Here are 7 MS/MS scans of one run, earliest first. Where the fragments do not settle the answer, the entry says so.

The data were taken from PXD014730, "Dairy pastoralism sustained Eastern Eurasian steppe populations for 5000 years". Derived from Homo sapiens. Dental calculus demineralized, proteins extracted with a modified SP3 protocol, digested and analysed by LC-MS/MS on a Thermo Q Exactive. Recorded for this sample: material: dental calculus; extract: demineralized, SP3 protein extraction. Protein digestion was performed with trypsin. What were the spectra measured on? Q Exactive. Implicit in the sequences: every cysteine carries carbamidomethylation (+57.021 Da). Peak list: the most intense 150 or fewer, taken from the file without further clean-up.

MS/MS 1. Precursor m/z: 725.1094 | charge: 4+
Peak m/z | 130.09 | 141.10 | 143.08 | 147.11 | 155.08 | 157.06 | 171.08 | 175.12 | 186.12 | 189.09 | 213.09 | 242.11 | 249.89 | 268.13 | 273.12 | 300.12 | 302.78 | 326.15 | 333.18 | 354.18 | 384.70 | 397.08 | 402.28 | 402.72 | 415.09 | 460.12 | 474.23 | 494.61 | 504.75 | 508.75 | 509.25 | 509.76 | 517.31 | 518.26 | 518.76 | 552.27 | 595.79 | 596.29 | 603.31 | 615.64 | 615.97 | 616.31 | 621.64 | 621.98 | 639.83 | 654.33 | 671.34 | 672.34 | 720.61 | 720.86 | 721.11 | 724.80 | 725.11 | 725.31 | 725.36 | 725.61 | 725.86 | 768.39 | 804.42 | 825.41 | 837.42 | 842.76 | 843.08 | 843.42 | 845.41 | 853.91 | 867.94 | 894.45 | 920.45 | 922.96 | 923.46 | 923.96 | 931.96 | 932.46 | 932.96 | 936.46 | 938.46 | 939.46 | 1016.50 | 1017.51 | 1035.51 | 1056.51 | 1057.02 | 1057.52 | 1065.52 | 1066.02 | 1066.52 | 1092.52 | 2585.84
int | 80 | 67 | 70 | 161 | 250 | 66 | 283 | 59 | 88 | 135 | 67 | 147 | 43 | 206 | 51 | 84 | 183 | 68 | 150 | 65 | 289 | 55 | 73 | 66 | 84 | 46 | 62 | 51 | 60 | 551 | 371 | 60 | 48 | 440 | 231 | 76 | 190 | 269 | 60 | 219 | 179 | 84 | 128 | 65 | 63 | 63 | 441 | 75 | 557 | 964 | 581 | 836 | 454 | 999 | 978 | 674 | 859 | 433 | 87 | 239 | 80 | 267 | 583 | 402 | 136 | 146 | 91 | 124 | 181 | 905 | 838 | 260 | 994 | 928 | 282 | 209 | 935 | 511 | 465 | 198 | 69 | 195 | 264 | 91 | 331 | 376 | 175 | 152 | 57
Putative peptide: EGGKGPRGETGPAGRP(ox)GEVGPP(ox)GPP(ox)GPAGEK
Conf.: 0.35
Fragment ions: y1-NH3 = 130.09, internal-P(ox)G-CO = 143.08, y1 = 147.11, internal-GP = 155.08, internal-P(ox)G = 171.08, internal-GK = 186.12, internal-GPP(ox) = 268.13, internal-P(ox)GE = 300.12, y3 = 333.18, b4-H2O = 354.18, y8 2+ = 384.70, b11-H2O 2+ = 504.75, y11 2+ = 518.26, y11 2+ 13C = 518.76, b20 3+ = 621.64, b20 3+ 13C = 621.98, y7 = 671.34, y7 13C = 672.34, precursor-H2O 4+ = 720.61, precursor-NH3 4+ = 720.86, precursor-NH3 4+ 13C = 721.11, precursor 4+ = 725.11, precursor 4+ 13C = 725.36, precursor 4+ 13C2 = 725.61, precursor 4+ 13C3 = 725.86, y8 = 768.39, y9 = 825.41, y27 3+ = 842.76, b18-NH3 2+ = 845.41, b18 2+ = 853.91, b19-H2O 2+ = 894.45, y10-H2O = 920.45, b20-H2O 2+ = 922.96, b20-H2O 2+ 13C = 923.46, b20-H2O 2+ 13C2 = 923.96, b20 2+ = 931.96, b20 2+ 13C = 932.46, b20 2+ 13C2 = 932.96, y20 2+ = 936.46, y10 = 938.46, y10 13C = 939.46, y11 = 1035.51, b23-H2O 2+ = 1056.51, b23-H2O 2+ 13C = 1057.02, b23-H2O 2+ 13C2 = 1057.52, b23 2+ = 1065.52, b23 2+ 13C = 1066.02, b23 2+ 13C2 = 1066.52, y12 = 1092.52

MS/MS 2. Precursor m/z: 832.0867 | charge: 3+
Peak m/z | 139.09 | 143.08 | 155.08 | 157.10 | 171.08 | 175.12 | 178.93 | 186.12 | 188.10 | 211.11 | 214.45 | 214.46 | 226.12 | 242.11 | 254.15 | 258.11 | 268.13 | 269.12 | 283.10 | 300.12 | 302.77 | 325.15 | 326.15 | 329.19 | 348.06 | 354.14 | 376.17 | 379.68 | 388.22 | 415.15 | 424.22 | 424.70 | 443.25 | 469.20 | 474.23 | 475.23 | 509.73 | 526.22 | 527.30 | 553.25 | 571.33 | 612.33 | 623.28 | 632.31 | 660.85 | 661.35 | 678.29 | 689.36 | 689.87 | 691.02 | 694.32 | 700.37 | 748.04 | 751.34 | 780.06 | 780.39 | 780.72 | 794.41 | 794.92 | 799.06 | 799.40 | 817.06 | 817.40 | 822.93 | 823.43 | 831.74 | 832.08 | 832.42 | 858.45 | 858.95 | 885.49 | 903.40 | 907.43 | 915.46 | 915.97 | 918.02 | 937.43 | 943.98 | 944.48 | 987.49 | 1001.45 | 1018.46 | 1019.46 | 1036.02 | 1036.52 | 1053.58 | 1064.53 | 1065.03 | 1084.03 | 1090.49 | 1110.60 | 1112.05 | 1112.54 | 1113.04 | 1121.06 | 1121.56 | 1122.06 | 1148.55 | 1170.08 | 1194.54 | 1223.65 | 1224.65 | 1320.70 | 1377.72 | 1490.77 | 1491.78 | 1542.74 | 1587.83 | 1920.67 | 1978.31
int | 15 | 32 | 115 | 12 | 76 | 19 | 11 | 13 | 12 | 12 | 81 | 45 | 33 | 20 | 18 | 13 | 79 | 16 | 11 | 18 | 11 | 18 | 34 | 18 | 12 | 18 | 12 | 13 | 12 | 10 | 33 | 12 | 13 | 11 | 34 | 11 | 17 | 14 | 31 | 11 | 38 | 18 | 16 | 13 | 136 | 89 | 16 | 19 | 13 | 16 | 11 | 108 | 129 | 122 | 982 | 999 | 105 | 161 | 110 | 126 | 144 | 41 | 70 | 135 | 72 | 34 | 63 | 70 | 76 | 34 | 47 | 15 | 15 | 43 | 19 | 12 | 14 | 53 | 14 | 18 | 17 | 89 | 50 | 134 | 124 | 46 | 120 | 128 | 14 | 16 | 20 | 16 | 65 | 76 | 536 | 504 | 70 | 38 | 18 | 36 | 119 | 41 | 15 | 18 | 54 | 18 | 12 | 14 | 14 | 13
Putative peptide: VGPP(ox)GPSGNAGPP(ox)GPP(ox)GPAGKEGGKGPR
Conf.: 0.90
Monoisotopic mass: 2493.2360 Da
Precursor error: +0.9 ppm
Source protein: Collagen alpha-1(I) chain (COL1A1, P02452)
Fragment ions: b2-H2O = 139.09, internal-P(ox)G-CO = 143.08, internal-GP = 155.08, b2 = 157.10, internal-P(ox)G = 171.08, y1 = 175.12, internal-GK = 186.12, internal-PP(ox) = 211.11, internal-AGP = 226.12, internal-GPS = 242.11, b3 = 254.15, internal-GPP(ox) = 268.13, internal-GPP(ox)G = 325.15, y3 = 329.19, b5 = 424.22, y9 2+ = 443.25, internal-P(ox)GPSGN = 526.22, y11 2+ = 527.30, y6 = 571.33, y13 2+ = 612.33, y14 2+ = 660.85, y14 2+ 13C = 661.35, y15 2+ = 689.36, y15 2+ 13C = 689.87, y7 = 700.37, y26 3+ = 780.06, y26 3+ 13C = 780.39, y26 3+ 13C2 = 780.72, y17 2+ = 794.41, y17 2+ 13C = 794.92, y27 3+ = 799.06, y27 3+ 13C = 799.40, y18 2+ = 822.93, y18 2+ 13C = 823.43, precursor 3+ = 832.08, y19 2+ = 858.45, y19 2+ 13C = 858.95, y9 = 885.49, b11 = 907.43, y20 2+ = 915.46, y20 2+ 13C = 915.97, y21 2+ = 943.98, y21 2+ 13C = 944.48, y22 2+ = 987.49, y23 2+ = 1036.02, y23 2+ 13C = 1036.52, y11 = 1053.58, y24 2+ = 1064.53, y24 2+ 13C = 1065.03, y12 = 1110.60, b26 2+ = 1112.05, y25-NH3 2+ = 1112.54, y25-NH3 2+ 13C = 1113.04, y25 2+ = 1121.06, y25 2+ 13C = 1121.56, y25 2+ 13C2 = 1122.06, y13 = 1223.65, y13 13C = 1224.65, y14 = 1320.70, y15 = 1377.72, y16 = 1490.77, y16 13C = 1491.78, y17 = 1587.83

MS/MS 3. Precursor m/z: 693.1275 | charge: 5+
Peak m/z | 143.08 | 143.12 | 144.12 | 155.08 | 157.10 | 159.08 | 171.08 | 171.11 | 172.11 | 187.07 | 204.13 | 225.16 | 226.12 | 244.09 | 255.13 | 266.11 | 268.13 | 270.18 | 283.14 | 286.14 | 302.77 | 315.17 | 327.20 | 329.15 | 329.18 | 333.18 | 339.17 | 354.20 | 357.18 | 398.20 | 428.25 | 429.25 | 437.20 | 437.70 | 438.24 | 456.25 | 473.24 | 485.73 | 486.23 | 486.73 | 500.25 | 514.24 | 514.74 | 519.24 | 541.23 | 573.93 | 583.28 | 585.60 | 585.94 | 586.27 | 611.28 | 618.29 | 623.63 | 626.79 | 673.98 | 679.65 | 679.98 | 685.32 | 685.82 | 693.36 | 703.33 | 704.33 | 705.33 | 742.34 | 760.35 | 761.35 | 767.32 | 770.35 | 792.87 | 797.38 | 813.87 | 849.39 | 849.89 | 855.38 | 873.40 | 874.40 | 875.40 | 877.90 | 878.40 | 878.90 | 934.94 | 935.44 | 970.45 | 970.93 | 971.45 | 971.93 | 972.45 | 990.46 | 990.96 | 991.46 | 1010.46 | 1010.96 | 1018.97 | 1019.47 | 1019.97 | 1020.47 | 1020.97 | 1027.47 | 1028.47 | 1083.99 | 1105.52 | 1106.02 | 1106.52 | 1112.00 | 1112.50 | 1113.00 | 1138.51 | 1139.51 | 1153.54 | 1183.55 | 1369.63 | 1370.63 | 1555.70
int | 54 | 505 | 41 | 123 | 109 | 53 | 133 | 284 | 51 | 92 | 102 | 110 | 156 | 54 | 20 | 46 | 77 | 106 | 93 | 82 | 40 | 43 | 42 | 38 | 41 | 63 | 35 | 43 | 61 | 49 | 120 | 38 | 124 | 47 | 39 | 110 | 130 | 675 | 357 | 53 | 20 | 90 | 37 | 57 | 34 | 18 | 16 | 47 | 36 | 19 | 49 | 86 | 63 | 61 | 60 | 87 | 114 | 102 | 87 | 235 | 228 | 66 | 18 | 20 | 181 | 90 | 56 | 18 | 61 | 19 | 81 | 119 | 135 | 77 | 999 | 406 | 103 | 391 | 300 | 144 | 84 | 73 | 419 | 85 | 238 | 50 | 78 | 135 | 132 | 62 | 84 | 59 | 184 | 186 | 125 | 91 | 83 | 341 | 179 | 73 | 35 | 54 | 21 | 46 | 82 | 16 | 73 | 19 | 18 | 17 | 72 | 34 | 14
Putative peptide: not identified

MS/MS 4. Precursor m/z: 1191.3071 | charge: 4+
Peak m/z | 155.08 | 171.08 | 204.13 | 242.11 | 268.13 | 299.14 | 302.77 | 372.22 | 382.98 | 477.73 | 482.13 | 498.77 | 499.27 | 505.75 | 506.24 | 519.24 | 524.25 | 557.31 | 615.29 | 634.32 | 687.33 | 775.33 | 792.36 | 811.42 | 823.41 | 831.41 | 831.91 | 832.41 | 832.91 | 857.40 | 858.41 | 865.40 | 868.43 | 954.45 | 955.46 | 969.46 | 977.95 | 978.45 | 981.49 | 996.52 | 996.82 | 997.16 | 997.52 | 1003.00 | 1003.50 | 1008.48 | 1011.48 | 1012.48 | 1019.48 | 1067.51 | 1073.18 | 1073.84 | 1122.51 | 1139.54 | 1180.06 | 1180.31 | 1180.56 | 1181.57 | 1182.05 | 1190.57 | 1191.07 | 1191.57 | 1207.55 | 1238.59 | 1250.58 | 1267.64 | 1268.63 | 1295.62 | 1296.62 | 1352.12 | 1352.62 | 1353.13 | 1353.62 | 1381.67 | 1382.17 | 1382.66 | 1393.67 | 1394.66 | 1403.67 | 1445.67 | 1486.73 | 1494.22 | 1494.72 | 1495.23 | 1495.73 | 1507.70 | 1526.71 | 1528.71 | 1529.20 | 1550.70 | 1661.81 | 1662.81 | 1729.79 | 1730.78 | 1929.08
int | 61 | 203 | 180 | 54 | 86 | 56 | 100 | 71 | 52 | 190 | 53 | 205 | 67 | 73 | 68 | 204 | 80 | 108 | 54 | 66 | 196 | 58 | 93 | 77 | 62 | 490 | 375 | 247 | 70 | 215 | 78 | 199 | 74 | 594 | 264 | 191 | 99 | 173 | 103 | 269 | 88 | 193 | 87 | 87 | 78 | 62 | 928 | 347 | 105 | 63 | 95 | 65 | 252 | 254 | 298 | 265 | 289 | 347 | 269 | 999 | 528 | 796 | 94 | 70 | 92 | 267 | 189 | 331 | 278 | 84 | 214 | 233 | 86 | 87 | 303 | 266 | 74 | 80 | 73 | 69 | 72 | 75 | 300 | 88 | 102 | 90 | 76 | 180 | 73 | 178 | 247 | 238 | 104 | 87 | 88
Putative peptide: YWPQEAGEYAVHVLCNSEDIRLSPFM(ox)ADIRDAPQDFHPDR as its M+1 isotope
Conf.: 0.30
Other candidates: YWPQEAGEYAVHVLCNSEDIRLSP(ox)FMADIRDAPQDFHPDR as its M+1 isotope (prob. 0.10); YWPQEAGEYAVHVLCNSEDIRLSPFMADIRDAP(ox)QDFHPDR as its M+1 isotope (prob. 0.10)
Too few site-determining ions to place the modification firmly.
Fragment ions, assuming the first: y8 2+ = 506.24, y4 = 524.25, b6 = 775.33, y8 = 1011.48, y8 13C = 1012.48, y19 2+ = 1122.51, b21-H2O 2+ = 1250.58, y26-H2O 2+ = 1550.70

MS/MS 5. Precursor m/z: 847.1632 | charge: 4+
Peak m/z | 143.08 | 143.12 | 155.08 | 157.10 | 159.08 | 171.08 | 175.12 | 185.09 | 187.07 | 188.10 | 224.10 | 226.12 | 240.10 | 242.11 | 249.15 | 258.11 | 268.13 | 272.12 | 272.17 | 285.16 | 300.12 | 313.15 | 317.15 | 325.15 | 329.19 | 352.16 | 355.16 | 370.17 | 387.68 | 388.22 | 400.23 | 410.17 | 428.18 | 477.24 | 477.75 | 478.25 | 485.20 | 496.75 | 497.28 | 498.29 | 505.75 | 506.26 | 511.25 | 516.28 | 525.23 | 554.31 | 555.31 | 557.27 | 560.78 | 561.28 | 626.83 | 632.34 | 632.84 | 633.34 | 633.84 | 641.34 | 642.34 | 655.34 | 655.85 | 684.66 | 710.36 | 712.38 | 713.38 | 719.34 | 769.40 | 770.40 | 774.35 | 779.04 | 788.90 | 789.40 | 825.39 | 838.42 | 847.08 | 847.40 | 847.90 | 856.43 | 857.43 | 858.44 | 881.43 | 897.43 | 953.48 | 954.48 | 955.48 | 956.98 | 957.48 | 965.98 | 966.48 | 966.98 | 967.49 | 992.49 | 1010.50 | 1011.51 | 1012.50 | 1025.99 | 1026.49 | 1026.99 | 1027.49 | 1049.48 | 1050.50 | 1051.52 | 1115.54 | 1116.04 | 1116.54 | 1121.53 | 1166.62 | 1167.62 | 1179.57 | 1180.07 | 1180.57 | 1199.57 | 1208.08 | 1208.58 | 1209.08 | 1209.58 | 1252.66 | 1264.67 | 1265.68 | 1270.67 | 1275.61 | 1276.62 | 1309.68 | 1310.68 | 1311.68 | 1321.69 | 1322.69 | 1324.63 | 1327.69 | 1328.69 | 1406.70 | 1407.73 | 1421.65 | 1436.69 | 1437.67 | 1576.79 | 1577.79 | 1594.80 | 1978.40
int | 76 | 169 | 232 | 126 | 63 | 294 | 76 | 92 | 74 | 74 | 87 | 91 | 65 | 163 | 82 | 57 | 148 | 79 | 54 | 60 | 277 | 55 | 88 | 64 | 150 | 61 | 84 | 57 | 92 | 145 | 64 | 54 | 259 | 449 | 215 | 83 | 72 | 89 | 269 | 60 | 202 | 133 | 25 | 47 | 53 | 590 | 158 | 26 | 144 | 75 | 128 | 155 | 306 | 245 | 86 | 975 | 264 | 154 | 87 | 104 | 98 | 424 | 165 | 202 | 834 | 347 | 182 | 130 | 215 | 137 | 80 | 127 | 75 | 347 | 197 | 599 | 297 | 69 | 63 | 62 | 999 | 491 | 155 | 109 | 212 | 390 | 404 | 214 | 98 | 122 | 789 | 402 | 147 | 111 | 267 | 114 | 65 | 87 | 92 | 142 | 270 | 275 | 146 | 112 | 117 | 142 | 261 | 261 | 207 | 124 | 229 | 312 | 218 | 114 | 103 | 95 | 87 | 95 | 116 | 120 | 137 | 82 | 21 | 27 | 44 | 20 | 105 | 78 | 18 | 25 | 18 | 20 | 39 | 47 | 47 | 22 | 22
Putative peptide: GIKGH(ox)RGFSGLQGP(ox)P(ox)GPP(ox)GSP(ox)GEQGPSGASGPAGPR
Conf.: 0.15
Other candidates: GIKGHRGFSGLQGP(ox)P(ox)GP(ox)P(ox)GSP(ox)GEQGPSGASGPAGPR (prob. 0.15)
Too few site-determining ions to place the modification firmly.
Fragment ions, assuming the first: internal-GP(ox)-CO = 143.08, a2 = 143.12, internal-GP = 155.08, internal-PS-CO = 157.10, internal-AS = 159.08, internal-GP(ox) = 171.08, y1 = 175.12, internal-PS = 185.09, internal-GE = 187.07, internal-GPS-H2O = 224.10, internal-GPA = 226.12, internal-EQ-H2O = 240.10, internal-GPS = 242.11, y5 2+ = 249.15, internal-EQ = 258.11, internal-P(ox)GP = 268.13, y2 = 272.17, internal-P(ox)GE = 300.12, internal-PSGA = 313.15, internal-GPP(ox)G = 325.15, y3 = 329.19, internal-PP(ox)GS = 355.16, internal-QGPS = 370.17, y4 = 400.23, internal-P(ox)GEQ = 428.18, y11 2+ = 477.24, y11 2+ 13C = 477.75, y11 2+ 13C2 = 478.25, internal-P(ox)GEQG = 485.20, y12-H2O 2+ = 496.75, y5 = 497.28, y5 13C = 498.29, y12 2+ = 505.75, y12 2+ 13C = 506.26, internal-P(ox)GPP(ox)GS = 525.23, y6 = 554.31, y6 13C = 555.31, y13-H2O 2+ = 560.78, y13-H2O 2+ 13C = 561.28, y7 = 641.34, y7 13C = 642.34, y8 = 712.38, y8 13C = 713.38, y16 2+ = 719.34, y9 = 769.40, y9 13C = 770.40, b16-H2O 2+ = 788.90, b16-H2O 2+ 13C = 789.40, y10-H2O = 838.42, y10 = 856.43, y10 13C = 857.43, y10 13C2 = 858.44, y11 = 953.48, y11 13C = 954.48, y11 13C2 = 955.48, b20-H2O 2+ = 965.98, b20-H2O 2+ 13C = 966.48, b20-H2O 2+ 13C2 = 966.98, b20-H2O 2+ 13C3 = 967.49, y12-H2O = 992.49, y12 = 1010.50, y12 13C = 1011.51, y12 13C2 = 1012.50, b22-NH3 2+ = 1051.52, b23-H2O 2+ = 1115.54, b23-H2O 2+ 13C = 1116.04, b23-H2O 2+ 13C2 = 1116.54, y13-NH3 = 1121.53, b24-H2O 2+ = 1179.57, b24-H2O 2+ 13C = 1180.07, b24-H2O 2+ 13C2 = 1180.57, b25-H2O 2+ = 1208.08, b25-H2O 2+ 13C = 1208.58, b25-H2O 2+ 13C2 = 1209.08, b25-H2O 2+ 13C3 = 1209.58, y15 = 1324.63, b14-NH3 = 1407.73, y16 = 1437.67, b16-H2O = 1576.79, b16-H2O 13C = 1577.79, b16 = 1594.80

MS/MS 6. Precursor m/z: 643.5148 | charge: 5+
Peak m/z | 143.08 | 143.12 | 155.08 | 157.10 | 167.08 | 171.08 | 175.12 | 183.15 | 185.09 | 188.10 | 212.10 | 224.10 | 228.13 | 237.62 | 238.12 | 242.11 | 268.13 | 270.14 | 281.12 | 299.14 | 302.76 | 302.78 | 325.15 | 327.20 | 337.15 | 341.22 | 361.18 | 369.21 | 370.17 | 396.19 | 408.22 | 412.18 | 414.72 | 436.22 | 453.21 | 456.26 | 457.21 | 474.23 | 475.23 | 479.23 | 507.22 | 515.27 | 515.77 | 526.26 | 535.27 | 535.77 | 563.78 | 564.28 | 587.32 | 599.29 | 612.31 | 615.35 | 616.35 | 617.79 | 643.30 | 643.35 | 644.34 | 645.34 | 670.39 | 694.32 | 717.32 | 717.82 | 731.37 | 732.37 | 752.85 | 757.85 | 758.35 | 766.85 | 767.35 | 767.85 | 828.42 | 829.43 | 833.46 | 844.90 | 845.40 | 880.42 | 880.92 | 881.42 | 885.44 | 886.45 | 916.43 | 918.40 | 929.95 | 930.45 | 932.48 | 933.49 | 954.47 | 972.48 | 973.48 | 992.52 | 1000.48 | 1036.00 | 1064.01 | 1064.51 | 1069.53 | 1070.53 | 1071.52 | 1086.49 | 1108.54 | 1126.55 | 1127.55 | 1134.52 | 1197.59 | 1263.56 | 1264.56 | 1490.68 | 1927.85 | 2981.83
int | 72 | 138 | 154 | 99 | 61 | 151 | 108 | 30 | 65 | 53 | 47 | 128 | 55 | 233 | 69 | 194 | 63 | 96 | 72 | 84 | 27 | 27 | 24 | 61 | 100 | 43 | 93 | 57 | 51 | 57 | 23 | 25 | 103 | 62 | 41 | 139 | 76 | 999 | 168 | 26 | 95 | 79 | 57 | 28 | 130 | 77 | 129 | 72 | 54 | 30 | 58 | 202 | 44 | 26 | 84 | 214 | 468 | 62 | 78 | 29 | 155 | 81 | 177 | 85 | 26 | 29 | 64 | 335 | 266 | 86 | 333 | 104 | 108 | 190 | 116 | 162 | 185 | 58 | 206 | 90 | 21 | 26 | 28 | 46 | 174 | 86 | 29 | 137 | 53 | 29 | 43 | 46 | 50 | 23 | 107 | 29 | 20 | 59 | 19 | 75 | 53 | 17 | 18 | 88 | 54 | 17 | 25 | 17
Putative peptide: GPSGPP(ox)GPDGNKGEP(ox)GVVGAVGTAGPSGPSGLP(ox)GER
Conf.: 0.60
Fragment ions: internal-P(ox)G-CO = 143.08, b2 = 155.08, internal-GV = 157.10, internal-PS-H2O = 167.08, internal-P(ox)G = 171.08, y1 = 175.12, internal-PS = 185.09, b3-H2O = 224.10, internal-VGA = 228.13, y4 2+ = 237.62, y4 2+ 13C = 238.12, b3 = 242.11, internal-GPP(ox) = 268.13, internal-P(ox)GV = 270.14, b4-H2O = 281.12, b4 = 299.14, internal-GPP(ox)G = 325.15, internal-VVGA = 327.20, y3 = 361.18, internal-P(ox)GVV = 369.21, b5 = 396.19, y8 2+ = 414.72, y4-NH3 = 457.21, y4 = 474.23, y4 13C = 475.23, y11-H2O 2+ = 526.26, y11 2+ = 535.27, y11 2+ 13C = 535.77, y12 2+ = 563.78, y12 2+ 13C = 564.28, y5 = 587.32, b16 2+ = 717.32, b16 2+ 13C = 717.82, y7 = 731.37, y7 13C = 732.37, b17-H2O 2+ = 757.85, b17-NH3 2+ = 758.35, b17 2+ = 766.85, b17 2+ 13C = 767.35, b17 2+ 13C2 = 767.85, y8 = 828.42, y8 13C = 829.43, b19 2+ = 844.90, b19 2+ 13C = 845.40, b20 2+ = 880.42, b20 2+ 13C = 880.92, b20 2+ 13C2 = 881.42, y9 = 885.44, y9 13C = 886.45, b21 2+ = 929.95, b21 2+ 13C = 930.45, y10-H2O = 954.47, y10 = 972.48, y10 13C = 973.48, b23-NH3 2+ = 1000.48, b24-NH3 2+ = 1036.00, b25-H2O 2+ = 1064.01, b25-H2O 2+ 13C = 1064.51, y11 = 1069.53, y12-H2O = 1108.54, y12 = 1126.55, y12 13C = 1127.55, b13 = 1134.52, y13 = 1197.59, b14 = 1263.56, b14 13C = 1264.56

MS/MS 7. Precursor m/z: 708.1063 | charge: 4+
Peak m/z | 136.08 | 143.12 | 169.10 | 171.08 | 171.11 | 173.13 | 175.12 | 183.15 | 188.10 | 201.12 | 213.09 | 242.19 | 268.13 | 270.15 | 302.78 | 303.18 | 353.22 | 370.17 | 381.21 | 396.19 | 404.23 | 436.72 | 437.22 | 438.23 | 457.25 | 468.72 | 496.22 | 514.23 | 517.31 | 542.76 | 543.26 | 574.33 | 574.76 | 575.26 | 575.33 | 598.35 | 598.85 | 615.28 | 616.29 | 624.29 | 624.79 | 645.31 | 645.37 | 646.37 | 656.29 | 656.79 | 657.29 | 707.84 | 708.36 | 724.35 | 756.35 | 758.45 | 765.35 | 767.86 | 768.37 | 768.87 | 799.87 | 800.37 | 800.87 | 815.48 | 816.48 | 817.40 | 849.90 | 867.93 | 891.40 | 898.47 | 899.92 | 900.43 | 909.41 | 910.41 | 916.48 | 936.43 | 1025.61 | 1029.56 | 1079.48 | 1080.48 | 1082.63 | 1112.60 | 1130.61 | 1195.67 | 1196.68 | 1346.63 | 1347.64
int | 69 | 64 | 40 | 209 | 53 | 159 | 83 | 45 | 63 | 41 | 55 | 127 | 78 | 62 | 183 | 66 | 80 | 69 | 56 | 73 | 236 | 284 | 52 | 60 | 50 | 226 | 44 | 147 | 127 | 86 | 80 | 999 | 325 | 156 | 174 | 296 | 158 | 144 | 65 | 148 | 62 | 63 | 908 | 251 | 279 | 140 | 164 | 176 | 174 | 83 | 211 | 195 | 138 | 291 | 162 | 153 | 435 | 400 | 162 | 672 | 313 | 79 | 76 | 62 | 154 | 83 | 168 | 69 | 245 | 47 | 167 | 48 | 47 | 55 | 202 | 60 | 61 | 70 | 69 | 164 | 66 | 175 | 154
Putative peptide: LKPDTPYTITVSSLYPDGEGGRM(ox)TGR as its M+2 isotope
Conf.: 0.90
Monoisotopic mass: 2826.3858 Da
Source protein: Collagen alpha-1(XII) chain (COL12A1, Q99715)
Fragment ions: immonium Y = 136.08, y1 = 175.12, b2 = 242.19, y9-CH4SO 2+ = 436.72, y9-CH4SO 2+ 13C = 437.22, y9 2+ = 468.72, y11-CH4SO 2+ = 542.76, y11-CH4SO 2+ 13C = 543.26, y11 2+ = 574.76, y11 2+ 13C = 575.26, y12-CH4SO 2+ = 624.29, y12-CH4SO 2+ 13C = 624.79, y12 2+ = 656.29, y12 2+ 13C = 656.79, y12 2+ 13C2 = 657.29, y14-CH4SO 2+ = 724.35, y14 2+ = 756.35, y15 2+ = 799.87, y15 2+ 13C = 800.37, y15 2+ 13C2 = 800.87, y17-CH4SO 2+ = 867.93, b8-H2O = 898.47, y17 2+ = 899.92, y17 2+ 13C = 900.43, b8 = 916.48, y9 = 936.43, b9 = 1029.56, b10-H2O = 1112.60, b10 = 1130.61